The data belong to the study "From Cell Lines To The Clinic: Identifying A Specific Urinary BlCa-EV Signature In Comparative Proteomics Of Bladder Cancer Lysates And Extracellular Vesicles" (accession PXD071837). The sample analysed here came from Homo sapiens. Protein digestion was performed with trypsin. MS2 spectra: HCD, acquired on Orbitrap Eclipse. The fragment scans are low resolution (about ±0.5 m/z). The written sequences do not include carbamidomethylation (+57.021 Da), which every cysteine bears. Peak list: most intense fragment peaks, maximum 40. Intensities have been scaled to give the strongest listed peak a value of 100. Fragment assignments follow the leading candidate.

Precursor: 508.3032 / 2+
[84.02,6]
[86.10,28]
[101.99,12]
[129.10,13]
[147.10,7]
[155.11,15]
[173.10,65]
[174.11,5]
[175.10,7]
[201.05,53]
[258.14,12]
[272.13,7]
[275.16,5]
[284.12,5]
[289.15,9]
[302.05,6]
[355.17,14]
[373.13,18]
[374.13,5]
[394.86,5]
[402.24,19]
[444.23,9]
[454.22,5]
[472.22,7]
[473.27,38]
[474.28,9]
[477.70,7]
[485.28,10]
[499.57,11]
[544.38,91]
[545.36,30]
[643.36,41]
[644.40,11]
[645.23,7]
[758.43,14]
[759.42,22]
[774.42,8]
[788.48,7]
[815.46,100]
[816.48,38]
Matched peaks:
86.10 → Imm-L/I
175.10 → y1+
258.14 → b2+
272.13 → y2-NH3+
289.15 → y2+
402.24 → y3+
444.23 → y7++
499.57 → precursor-H2O++
758.43 → y6+
Candidates, best first:
  KEISRLNR, 85%
  SLALSAAARR, 10%
Different peptides fit this precursor.
Formula: C42H78N16O13
Calculated mass: 1014.5934 Da
Share of listed intensity explained: 15%
Backbone bonds with an ion: 5 of 7